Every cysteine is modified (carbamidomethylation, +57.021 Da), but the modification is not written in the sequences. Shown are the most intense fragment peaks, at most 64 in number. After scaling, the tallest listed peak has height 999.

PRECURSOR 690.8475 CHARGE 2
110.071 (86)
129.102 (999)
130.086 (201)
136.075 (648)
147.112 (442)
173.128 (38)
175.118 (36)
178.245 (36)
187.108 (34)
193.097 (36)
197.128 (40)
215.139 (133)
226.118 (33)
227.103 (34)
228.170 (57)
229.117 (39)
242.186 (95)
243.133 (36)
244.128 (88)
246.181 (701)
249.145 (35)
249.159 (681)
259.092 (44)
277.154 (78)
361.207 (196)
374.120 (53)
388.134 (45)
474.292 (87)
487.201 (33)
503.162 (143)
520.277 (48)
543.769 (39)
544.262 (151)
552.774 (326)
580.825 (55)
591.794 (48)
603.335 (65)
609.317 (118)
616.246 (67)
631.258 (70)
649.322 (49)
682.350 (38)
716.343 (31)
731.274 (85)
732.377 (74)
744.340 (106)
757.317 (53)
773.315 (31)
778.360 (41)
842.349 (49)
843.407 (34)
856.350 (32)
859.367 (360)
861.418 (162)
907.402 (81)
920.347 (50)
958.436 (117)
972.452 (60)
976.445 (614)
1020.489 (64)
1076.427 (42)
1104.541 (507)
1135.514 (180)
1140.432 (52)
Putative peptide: YLKDEEEIDVK 99%
Modified residues: none; Error: -1.1 ppm; Intensity explained: 82%; Cleavages seen: 10 of 10; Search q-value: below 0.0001; Observed mass: 1379.680 Da
Interpreted peaks: 129.102 is y1-H2O; 130.086 is y1-NH3; 136.075 is imm Y; 147.112 is y1; 215.139 is EI-CO internal; 228.170 is y2-H2O; 229.117 is ID internal; 242.186 is LK internal; 243.133 is EI internal; 244.128 is KD internal; 246.181 is y2; 249.159 is a2; 259.092 is EE internal; 277.154 is b2; 361.207 is y3; 374.120 is DEE internal; 388.134 is EEE internal; 474.292 is y4; 487.201 is EEID internal; 503.162 is DEEE internal; 520.277 is b4; 543.769 is y9-H2O 2+; 544.262 is y9-NH3 2+; 552.774 is y9 2+; 603.335 is y5; 609.317 is y10 2+; 649.322 is b5; 732.377 is y6; 778.360 is b6; 843.407 is y7-H2O; 861.418 is y7; 907.402 is b7; 958.436 is y8-H2O; 976.445 is y8; 1020.489 is b8; 1104.541 is y9; 1135.514 is b9

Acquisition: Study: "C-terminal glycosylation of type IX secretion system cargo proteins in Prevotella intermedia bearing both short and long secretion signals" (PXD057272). The sample was obtained from Prevotella intermedia ATCC 25611 = DSM 20706. Enzyme: trypsin. Recorded on Orbitrap Fusion Lumos.